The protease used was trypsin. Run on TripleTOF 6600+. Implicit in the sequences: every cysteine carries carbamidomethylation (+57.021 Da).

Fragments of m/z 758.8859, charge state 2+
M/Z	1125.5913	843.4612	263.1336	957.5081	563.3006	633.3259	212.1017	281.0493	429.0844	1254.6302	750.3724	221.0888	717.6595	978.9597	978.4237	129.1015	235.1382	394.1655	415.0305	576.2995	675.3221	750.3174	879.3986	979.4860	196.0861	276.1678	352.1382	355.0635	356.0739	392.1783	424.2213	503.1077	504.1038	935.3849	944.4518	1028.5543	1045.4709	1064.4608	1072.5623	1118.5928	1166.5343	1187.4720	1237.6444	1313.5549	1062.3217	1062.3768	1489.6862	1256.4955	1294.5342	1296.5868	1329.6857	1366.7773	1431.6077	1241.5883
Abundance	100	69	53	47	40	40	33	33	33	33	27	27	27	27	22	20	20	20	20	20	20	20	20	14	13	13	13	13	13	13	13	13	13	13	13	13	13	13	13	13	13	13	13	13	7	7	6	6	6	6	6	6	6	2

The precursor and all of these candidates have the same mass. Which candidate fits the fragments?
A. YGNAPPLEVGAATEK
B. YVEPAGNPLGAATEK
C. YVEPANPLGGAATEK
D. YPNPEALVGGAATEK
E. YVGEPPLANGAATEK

C
Number of matched b and y ions: 2 for A, 7 for B, 9 for C, 2 for D and 2 for E.

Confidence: 0.99
Peak identities: {"y12": 1125.5913, "y9": 843.4612, "y10": 957.5081, "y12++": 563.3006, "y7": 633.3259, "y13": 1254.6302, "parent-NH3++": 750.3724, "y1-H2O": 129.1015, "y6": 576.2995, "b3": 392.1783, "y11": 1028.5543}